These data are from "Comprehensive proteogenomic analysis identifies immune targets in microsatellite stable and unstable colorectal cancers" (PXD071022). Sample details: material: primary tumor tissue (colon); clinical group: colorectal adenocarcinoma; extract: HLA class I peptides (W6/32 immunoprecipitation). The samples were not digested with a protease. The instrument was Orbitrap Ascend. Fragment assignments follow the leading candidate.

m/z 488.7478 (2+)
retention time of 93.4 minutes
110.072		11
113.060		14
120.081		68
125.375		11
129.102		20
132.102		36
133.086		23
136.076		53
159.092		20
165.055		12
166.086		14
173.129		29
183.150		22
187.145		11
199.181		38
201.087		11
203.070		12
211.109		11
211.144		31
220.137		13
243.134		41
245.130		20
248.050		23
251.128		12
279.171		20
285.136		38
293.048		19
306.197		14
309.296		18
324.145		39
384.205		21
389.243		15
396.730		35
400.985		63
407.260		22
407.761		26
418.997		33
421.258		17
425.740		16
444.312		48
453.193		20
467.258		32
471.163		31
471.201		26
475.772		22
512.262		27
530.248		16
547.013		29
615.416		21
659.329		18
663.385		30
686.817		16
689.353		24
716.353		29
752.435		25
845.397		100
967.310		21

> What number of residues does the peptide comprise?
Residue count: 9.

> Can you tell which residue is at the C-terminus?
That is leucine or isoleucine (L/I).

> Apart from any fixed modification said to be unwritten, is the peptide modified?
The answer is no.

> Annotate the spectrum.
y1 +L 132.102 | b2 +FH 285.136 | b3 +V 384.205 | b5 +GA 512.262 | b6 +F 659.329 | b7 +G 716.353 | b8 +E 845.397 | y2-18 243.134 | H immonium 110.072 | F immonium 120.081

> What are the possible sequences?
FHVGAFGEL [near certain, 99%]